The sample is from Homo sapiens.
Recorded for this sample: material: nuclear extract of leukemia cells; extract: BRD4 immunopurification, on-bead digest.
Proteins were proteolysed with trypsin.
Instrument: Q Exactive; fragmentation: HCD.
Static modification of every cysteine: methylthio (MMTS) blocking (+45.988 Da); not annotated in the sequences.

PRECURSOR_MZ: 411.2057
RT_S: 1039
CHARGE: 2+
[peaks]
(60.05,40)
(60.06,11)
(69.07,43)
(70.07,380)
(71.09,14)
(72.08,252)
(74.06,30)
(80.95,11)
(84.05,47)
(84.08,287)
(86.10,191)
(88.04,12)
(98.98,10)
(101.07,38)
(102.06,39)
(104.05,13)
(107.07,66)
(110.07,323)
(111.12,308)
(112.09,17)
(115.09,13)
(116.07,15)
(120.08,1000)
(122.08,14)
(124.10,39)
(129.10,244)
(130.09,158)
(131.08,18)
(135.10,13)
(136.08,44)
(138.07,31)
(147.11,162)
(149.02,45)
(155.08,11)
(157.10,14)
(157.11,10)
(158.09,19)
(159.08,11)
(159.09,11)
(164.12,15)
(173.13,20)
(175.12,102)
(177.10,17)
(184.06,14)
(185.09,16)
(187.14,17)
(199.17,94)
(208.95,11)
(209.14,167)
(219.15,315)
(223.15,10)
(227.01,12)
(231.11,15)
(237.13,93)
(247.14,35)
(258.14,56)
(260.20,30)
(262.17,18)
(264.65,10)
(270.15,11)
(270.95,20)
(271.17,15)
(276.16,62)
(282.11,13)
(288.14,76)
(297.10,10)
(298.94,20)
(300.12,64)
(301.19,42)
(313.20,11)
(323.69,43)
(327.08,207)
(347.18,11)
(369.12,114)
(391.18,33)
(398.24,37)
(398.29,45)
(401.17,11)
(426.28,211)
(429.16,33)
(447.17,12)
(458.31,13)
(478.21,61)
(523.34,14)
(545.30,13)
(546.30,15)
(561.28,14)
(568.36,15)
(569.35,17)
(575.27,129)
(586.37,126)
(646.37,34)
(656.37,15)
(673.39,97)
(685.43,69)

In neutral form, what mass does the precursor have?
Take the m/z, subtract 1.00728, multiply what remains by 2, and you get 820.397 Da.

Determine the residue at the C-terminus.
Lysine (K).

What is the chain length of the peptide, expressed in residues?
It contains 7 residues.

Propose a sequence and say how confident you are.
FVPSDEK (very strong, 98%)

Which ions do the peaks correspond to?
imm S at 60.05, imm P at 70.07, imm V at 72.08, imm E-H2O at 84.05, imm K-NH3 at 84.08, imm D at 88.04, imm E at 102.06, imm F at 120.08, y1-H2O at 129.10, y1-NH3 at 130.09, y1 at 147.11, a2 at 219.15, b2 at 247.14, y2-H2O at 258.14, y2 at 276.16, int. PSD-H2O at 282.11, y5++ at 288.14, int. PSD at 300.12, y3 at 391.18, int. PSDE at 429.16, y4 at 478.21, y5 at 575.27

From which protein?
Parafibromin (CDC73, Q6P1J9), residues 386 to 392.

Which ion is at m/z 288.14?
Peak at m/z 288.14, assigned y5++: the last 5 residues (PSDEK), charge 2+.

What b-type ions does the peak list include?
b2.

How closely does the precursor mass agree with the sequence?
Computed m/z 411.2056, giving +0.2 ppm error.